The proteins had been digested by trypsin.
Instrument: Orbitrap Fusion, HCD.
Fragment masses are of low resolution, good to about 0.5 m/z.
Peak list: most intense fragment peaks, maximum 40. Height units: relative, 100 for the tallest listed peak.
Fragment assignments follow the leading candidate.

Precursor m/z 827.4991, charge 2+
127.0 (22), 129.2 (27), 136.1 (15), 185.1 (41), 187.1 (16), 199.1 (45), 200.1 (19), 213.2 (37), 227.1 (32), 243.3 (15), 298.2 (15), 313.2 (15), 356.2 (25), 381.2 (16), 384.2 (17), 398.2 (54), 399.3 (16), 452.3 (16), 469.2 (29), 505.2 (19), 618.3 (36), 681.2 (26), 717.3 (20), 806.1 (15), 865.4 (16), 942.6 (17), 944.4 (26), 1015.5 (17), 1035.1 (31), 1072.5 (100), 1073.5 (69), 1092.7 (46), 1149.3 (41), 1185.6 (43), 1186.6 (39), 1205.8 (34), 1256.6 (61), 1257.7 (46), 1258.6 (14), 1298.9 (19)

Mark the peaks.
{"199.1": "a2", "227.1": "b2", "381.2": "b3-NH3", "398.2": "b3", "399.3": "b3 isotope", "452.3": "b4-NH3", "469.2": "b4", "505.2": "y5", "618.3": "y6", "717.3": "y7", "944.4": "y9", "1015.5": "y10", "1072.5": "y11", "1073.5": "y11 isotope", "1185.6": "y12", "1186.6": "y12 isotope", "1256.6": "y13", "1257.7": "y13 isotope"}

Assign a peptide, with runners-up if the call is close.
LLK[Carbamyl]ALGANLVLTEGAK [0.90]

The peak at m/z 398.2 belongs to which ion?
Identity of m/z 398.2: b3 - the first 3 residues (LLK), charge 1+.